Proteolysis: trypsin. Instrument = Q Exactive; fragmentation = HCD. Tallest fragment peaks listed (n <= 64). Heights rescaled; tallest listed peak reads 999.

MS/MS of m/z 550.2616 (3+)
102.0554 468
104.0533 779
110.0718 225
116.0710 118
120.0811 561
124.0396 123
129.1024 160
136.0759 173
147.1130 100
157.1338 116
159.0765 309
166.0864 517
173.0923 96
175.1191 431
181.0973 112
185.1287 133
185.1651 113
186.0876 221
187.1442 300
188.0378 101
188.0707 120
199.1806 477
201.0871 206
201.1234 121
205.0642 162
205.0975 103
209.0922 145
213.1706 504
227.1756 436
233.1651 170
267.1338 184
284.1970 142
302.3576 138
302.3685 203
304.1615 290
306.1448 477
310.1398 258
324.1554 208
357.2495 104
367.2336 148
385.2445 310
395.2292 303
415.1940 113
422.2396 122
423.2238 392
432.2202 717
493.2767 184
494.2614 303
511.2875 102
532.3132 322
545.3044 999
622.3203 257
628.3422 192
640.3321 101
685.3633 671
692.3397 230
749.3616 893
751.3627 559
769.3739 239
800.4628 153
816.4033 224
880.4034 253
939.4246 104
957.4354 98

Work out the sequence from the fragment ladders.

From precursor m/z 550.2616 and charge 3+, the neutral mass comes to 1647.763 Da.

Start at 19.018 (water plus a proton) and follow the y series from the C-terminus:
y1 175.1191: +156.1013 = R
y2 304.1615: +129.0424 = E
y3 432.2202: +128.0587 = Q
y4 545.3044: +113.0842 = L/I
y5 692.3397: +147.0353 = M(+15.99)
y6 749.3616: +57.0219 = G
y7 880.4034: +131.0418 = M
Beyond the last y ion, up to the whole peptide (MH+): 768.37 = residues left unassigned

The b-ion series, read from the N-terminus, with a start of 1.007 (one proton):
b(n) 511.2875: +510.2802 = residues left unassigned
b(n) 640.3321: +129.0446 = E
b(n) 769.3739: +129.0418 = E
b(n) 957.4354: +188.0615 = a gap that could be G + M, or S + T

Result: (510.2802 Da)EEMGM(ox)LQER, incomplete where a mass is shown. L is written for L/I.

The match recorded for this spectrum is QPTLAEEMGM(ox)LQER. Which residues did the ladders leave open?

QPTLA weighs 510.280, for the gap of 510.2802.
Total: 1647.760 Da calculated, 1647.763 Da from the precursor.

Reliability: 99%
Identified fragments: 545.30 = y4, 749.36 = y6, 104.05 = imm. M, 432.22 = y3, 685.36 = y6-CH4SO, 751.36 = b7-H2O, 102.06 = imm. E, 175.12 = y1, 423.22 = b4-NH3, 494.26 = b5-NH3, 304.16 = y2, 310.14 = b3-NH3, 622.32 = b6-H2O, 880.40 = y7, 769.37 = b7, 692.34 = y5, 816.40 = y7-CH4SO, 201.09 = internal AE, 628.34 = y5-CH4SO, 493.28 = b5-H2O, 205.06 = internal GM(ox), 209.09 = b2-NH3, 185.13 = internal LA, 422.24 = b4-H2O, 157.13 = internal LA-CO, 415.19 = y3-NH3, 939.42 = b9-H2O, 511.29 = b5, 640.33 = b6, 957.44 = b9, 173.09 = internal AE-CO